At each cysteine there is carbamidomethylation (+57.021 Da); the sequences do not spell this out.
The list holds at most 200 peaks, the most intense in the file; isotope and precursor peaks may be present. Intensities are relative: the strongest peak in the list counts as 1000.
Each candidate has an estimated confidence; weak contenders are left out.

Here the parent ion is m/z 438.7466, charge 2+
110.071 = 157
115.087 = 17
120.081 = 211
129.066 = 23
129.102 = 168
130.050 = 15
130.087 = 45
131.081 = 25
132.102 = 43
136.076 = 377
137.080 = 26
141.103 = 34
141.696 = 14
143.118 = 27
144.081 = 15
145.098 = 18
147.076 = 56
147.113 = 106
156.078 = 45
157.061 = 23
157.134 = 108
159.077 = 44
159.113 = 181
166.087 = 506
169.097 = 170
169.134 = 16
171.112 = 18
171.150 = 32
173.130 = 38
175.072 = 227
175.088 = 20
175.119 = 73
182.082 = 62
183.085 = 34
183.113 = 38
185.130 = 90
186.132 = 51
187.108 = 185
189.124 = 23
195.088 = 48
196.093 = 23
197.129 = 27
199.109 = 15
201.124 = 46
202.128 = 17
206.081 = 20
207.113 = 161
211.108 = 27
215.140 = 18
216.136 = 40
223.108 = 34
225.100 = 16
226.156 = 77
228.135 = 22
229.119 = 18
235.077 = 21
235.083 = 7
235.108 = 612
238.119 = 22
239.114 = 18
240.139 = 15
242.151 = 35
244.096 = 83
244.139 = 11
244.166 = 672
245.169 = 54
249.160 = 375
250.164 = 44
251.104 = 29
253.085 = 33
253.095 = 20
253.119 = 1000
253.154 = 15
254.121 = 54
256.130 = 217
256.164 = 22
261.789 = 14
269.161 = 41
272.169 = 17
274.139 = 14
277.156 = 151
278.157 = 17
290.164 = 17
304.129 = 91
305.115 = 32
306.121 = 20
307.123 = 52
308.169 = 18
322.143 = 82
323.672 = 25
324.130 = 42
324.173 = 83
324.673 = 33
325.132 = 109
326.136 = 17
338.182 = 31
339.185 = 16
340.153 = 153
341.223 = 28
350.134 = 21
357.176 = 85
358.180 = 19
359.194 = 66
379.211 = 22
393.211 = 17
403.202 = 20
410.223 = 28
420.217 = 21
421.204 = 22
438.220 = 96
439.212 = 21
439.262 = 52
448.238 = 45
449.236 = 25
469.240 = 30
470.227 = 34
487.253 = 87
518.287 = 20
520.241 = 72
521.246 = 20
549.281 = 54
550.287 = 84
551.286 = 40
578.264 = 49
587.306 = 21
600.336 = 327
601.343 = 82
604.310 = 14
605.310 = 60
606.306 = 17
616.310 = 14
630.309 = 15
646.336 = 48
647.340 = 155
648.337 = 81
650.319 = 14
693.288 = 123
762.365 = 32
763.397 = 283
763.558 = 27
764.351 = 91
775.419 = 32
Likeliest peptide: IYIQDPK
Est. probability: 0.99
Calculated monoisotopic mass: 875.4753 Da | Error: +3.9 ppm | From protein: Uncharacterized protein LOC100101650 precursor (a2m3b, F1QIP9) | Order not fixed by the main ion series: none
Assigned peaks:
| m/z | ion |
|---|---|
| 129.102 | y1-H2O |
| 130.087 | y1-NH3 |
| 136.076 | imm. Y |
| 137.080 | imm. Y M+1 |
| 147.113 | y1 |
| 226.156 | y2-H2O |
| 244.166 | y2 |
| 245.169 | y2 M+1 |
| 249.160 | a2 |
| 250.164 | a2 M+1 |
| 277.156 | b2 |
| 278.157 | b2 M+1 |
| 357.176 | internal-IQD |
| 358.180 | internal-IQD M+1 |
| 359.194 | y3 |
| 469.240 | y4-H2O |
| 470.227 | y4-NH3 |
| 487.253 | y4 |
| 520.241 | internal-YIQD |
| 521.246 | internal-YIQD M+1 |
| 600.336 | y5 |
| 601.343 | y5 M+1 |
| 763.397 | y6 |

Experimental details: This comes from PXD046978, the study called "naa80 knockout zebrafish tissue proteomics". The sample was prepared from Danio rerio. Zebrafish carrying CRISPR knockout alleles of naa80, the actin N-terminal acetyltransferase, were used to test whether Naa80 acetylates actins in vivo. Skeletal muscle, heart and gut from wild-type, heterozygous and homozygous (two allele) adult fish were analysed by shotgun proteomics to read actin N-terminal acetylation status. Protein digestion was performed with trypsin. Peptides were fragmented with HCD and the spectra were recorded on Orbitrap Exploris 480.